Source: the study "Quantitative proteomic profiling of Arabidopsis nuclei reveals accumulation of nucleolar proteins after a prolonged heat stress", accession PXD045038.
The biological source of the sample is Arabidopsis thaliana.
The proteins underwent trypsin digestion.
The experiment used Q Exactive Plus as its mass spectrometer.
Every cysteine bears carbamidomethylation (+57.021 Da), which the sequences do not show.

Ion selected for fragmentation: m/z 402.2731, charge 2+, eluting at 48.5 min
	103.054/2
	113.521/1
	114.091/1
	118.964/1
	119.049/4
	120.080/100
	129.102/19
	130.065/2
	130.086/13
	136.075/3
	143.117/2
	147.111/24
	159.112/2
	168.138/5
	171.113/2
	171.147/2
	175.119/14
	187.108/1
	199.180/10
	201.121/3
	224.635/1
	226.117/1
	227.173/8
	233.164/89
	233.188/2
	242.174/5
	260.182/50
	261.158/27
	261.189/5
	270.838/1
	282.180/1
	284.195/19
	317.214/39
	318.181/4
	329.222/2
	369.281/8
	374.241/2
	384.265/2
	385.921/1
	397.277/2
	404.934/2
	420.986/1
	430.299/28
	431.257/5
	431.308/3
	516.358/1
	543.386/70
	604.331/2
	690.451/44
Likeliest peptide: LFLIGLK [30%]; alternatively LFLLGLK [30%]; alternatively LFLLGIK [30%]
The sequence fits with Ile and with Leu.
Peak annotations, taking the likeliest candidate: 147.111 (y1) | 317.214 (y3) | 430.299 (y4) | 543.386 (y5) | 690.451 (y6) | 261.158 (b2) | 374.241 (b3) | 129.102 (y1-18) | 130.086 (y1-17) | 233.164 (a2) | 143.117 (int(IG-28)) | 171.113 (int(IG)) | 199.180 (int(LI-28)) | 227.173 (int(LI)) | 284.195 (int(LIG)) | 397.277 (int(LIGL)) | 120.080 (F immonium)